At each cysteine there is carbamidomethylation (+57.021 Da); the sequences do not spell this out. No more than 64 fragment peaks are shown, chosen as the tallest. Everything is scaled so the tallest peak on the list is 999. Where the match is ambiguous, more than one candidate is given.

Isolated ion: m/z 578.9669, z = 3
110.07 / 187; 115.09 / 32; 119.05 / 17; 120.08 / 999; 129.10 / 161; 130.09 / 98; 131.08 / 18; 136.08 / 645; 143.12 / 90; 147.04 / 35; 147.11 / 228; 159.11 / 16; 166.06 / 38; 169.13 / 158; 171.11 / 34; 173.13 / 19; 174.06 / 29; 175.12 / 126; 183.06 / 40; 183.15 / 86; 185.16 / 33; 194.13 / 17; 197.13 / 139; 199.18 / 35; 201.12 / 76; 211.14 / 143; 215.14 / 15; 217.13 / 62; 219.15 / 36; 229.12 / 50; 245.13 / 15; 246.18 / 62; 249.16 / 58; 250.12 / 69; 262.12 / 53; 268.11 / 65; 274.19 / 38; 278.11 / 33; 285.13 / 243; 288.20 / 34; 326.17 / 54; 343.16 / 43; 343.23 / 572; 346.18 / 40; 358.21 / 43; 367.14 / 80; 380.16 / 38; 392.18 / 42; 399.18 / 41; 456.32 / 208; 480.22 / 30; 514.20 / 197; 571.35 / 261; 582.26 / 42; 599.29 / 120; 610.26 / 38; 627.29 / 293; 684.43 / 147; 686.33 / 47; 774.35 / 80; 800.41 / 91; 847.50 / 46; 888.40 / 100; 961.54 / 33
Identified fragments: immonium H 110.07, immonium F 120.08, y1-H2O 129.10, y1-NH3 130.09, immonium Y 136.08, y1 147.11, internal-PV-CO 169.13, internal-LP-CO 183.15, internal-PV 197.13, internal-DL-CO 201.12, internal-LP 211.14, internal-DL 229.12, y2 246.18, internal-NY-CO 250.12, internal-FN 262.12, internal-NY 278.11, b2 285.13, internal-DLP 326.17, internal-NDL 343.16, y3 343.23, internal-HND 367.14, internal-YID 392.18, b3 399.18, y4 456.32, internal-HNDL 480.22, b4 514.20, y5 571.35, a5 599.29, b5-NH3 610.26, b5 627.29, y6 684.43, b6 774.35, y7 847.50, b7 888.40, y8 961.54
Peptide call: FHNDLFNYIDLPVK
Confidence in the match: 0.99
Precursor mass error: +0.7 ppm; Share of listed intensity explained: 83%; Bonds covered: 12 of 13; Neutral mass: 1733.879 Da

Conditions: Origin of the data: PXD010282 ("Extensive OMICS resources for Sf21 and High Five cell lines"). The study's record names Spodoptera frugiperda and Trichoplusia ni. Sample conditions: strain: Sf21; material: cells; extract: tryptic peptides, high pH reversed-phase prefractionated; method: MaxQuant Andromeda peak list, HCD FTMS. Digestion: trypsin. Where isotope peaks gave a fragment's charge, it was converted to its singly charged m/z.